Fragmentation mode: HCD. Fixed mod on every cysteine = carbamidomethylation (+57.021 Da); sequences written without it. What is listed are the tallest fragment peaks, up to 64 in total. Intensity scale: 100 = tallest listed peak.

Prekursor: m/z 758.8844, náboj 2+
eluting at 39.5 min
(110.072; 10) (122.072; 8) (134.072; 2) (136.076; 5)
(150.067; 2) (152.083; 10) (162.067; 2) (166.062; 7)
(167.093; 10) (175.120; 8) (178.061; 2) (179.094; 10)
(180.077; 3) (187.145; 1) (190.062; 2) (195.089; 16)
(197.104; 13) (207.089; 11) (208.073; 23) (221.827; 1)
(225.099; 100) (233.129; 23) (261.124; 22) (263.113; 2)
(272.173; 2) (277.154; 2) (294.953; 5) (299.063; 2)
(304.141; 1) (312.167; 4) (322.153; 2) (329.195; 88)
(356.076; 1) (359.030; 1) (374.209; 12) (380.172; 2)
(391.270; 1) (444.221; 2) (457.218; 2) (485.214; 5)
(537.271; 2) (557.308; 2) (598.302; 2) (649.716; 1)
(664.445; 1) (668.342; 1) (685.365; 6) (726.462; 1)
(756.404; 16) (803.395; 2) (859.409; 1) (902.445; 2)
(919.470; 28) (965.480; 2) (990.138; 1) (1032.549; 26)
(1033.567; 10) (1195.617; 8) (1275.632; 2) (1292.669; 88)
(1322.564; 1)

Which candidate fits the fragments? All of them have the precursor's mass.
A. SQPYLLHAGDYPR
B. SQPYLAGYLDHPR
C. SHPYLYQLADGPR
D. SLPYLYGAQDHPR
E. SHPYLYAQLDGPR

E

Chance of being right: 0.99
Ions assigned: y1 (175.120) | y2 (272.173) | y3 (329.195) | y4 (444.221) | y5 (557.308) | y6 (685.365) | y7 (756.404) | y8 (919.470) | y9 (1032.549) | y10 (1195.617) | y11 (1292.669) | b2 (225.099) | b3 (322.153) | b4 (485.214) | b5 (598.302) | b9^2+ (537.271) | y3-NH3 (312.167) | y6-NH3 (668.342) | y8-NH3 (902.445) | y11-NH3 (1275.632) | b2-H2O (207.089) | b3-H2O (304.141) | a2 (197.104) | a4 (457.218) | internal PY-CO (233.129) | internal PY (261.124) | internal YL (277.154) | internal PYL (374.209) | immonium H (110.072) | immonium Y (136.076)